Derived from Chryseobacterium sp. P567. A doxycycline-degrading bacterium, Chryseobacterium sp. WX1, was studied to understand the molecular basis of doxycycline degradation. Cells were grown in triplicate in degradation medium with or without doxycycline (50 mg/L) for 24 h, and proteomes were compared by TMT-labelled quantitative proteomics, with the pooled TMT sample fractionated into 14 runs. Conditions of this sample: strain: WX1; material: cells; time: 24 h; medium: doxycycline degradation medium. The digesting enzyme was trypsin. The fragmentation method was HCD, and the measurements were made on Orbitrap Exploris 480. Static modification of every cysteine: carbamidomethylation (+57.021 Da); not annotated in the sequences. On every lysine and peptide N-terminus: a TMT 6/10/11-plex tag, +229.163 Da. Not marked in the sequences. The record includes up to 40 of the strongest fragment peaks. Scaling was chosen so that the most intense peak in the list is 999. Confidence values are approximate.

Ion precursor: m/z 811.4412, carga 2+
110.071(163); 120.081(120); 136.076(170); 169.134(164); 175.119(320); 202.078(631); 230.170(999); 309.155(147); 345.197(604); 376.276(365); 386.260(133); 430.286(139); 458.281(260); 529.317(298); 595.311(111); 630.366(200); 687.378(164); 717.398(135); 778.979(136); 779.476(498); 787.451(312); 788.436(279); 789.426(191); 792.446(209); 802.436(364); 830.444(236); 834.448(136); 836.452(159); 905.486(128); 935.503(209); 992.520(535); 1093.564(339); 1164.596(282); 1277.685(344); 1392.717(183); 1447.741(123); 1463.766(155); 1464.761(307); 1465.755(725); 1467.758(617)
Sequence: DLATSAFGPVSATR
Reliability: 0.99
Elemental formula: C68[13C]4H117N18[15N]O23; Calculated monoisotopic mass: 1620.8674 Da; Cleavages seen: 9 of 13; Neutral mass: 1620.868 Da
What each peak is:
175.119,y1
687.378,y7
834.448,y8
905.486,y9
1093.564,y11
1164.596,y12
1277.685,y13
345.197,b1
458.281,b2
529.317,b3
630.366,b4
717.398,b5
788.436,b6
935.503,b7
992.520,b8
430.286,a2
802.436,parent-18^2
120.081,imm(F)
230.170,cleaved tag